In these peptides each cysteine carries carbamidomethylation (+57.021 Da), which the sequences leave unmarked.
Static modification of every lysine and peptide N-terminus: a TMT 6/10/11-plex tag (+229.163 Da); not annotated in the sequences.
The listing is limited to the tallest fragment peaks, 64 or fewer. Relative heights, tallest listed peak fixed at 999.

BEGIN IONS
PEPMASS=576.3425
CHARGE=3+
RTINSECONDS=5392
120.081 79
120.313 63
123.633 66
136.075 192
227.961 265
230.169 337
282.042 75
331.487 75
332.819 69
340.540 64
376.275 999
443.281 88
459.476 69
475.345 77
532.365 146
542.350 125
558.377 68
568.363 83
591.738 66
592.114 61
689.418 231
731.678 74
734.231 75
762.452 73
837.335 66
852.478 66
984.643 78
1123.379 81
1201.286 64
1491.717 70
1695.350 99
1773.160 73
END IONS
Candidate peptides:
1. NVVFYLDSALK (0.99)
Mass error: -0.8 ppm; Bond coverage: 6 of 10; Protein's organism: Drosophila melanogaster; Observed mass: 1726.006 Da; Stretches of unproven order: N1-V2, D7-L10
Assigned peaks:
immonium F	120.081
immonium Y	136.075
cleaved tag	230.169
y1	376.275
b2	443.281
b3	542.350
b4	689.418
y5	762.452
b5	852.478

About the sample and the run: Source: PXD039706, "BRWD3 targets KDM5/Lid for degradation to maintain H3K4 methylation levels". The biological source of the sample is Drosophila melanogaster. Experimental condition: material: embryos; time: 18-24 h after egg laying; extract: anti-HA immunoprecipitation; mixed conditions: BRWD3-HA IP and Oregon-R control IP, 3 replicates each. Digest: trypsin. The spectra come from Orbitrap Fusion, and fragmentation was by HCD.